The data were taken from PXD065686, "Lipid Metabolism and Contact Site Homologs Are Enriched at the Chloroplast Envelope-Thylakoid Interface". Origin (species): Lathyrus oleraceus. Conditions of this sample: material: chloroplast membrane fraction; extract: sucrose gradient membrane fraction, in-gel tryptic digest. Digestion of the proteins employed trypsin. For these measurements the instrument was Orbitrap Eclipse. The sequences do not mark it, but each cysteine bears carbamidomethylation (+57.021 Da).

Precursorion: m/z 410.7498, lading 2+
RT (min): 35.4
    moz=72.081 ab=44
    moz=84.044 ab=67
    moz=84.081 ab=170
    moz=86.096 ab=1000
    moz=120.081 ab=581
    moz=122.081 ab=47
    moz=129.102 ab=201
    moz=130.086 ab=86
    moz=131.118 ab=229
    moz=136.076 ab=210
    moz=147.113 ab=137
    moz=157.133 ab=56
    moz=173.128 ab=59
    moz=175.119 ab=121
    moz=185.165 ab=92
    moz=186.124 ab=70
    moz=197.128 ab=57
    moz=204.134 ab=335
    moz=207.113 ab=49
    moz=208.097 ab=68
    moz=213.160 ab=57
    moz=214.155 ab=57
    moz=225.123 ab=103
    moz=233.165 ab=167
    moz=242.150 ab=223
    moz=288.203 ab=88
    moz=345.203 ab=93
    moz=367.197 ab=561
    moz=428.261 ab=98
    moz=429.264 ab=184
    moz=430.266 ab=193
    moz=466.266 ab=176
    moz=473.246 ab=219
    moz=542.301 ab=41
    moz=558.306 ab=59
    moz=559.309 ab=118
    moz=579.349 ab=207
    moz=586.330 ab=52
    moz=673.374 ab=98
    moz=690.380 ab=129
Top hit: LQIVYGK (prob. 99%)
Mods: none; Calculated mass: 819.4854 Da; Precursor error: -0.5 ppm; Explained intensity: 59%; Cleavages seen: 5 of 6; Protein: Chalcone isomerase domain-containing protein (KIW84_032202, A0A9D4XV48); Location: 167-173; Species: Pisum sativum; Order not fixed by the main ion series: L1-Q2
Identified fragments:
V immonium 72.081
Q-NH3 immonium 84.044
K-NH3 immonium 84.081
L/I immonium 86.096
y1-H2O 129.102
y1-NH3 130.086
Y immonium 136.076
y1 147.113
internal-IV-CO 185.165
y2-H2O 186.124
y2 204.134
internal-IV 213.160
a2 214.155
b2-NH3 225.123
b2 242.150
y3 367.197
y4 466.266
y5 579.349
y6-NH3 690.380